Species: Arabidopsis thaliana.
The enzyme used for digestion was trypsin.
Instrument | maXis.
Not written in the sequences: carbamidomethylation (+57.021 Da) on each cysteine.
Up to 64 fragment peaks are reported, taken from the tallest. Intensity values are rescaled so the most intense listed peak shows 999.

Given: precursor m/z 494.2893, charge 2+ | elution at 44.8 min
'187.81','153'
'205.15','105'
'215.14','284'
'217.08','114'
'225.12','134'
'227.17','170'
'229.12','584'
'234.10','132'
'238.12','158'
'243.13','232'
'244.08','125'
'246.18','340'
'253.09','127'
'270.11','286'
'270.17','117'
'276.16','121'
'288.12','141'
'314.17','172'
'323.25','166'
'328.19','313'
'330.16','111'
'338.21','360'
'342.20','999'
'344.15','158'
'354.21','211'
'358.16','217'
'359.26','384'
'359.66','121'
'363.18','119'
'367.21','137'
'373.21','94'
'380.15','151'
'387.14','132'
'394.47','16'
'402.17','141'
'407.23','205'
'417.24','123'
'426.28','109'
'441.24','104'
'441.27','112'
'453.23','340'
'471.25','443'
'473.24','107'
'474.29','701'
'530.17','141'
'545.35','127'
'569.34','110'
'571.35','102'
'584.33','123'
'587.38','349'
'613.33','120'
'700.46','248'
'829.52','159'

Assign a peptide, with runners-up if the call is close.
SAEILDIVK
How sure: 0.99

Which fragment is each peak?
246.18 y2 | 270.11 b3-H2O | 288.12 b3 | 314.17 internal AEI | 342.20 internal ILD | 359.26 y3 | 471.25 internal EILD | 474.29 y4 | 587.38 y5 | 700.46 y6

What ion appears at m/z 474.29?
m/z 474.29 is assigned as y4, that is, the last 4 residues (DIVK), charge 1+.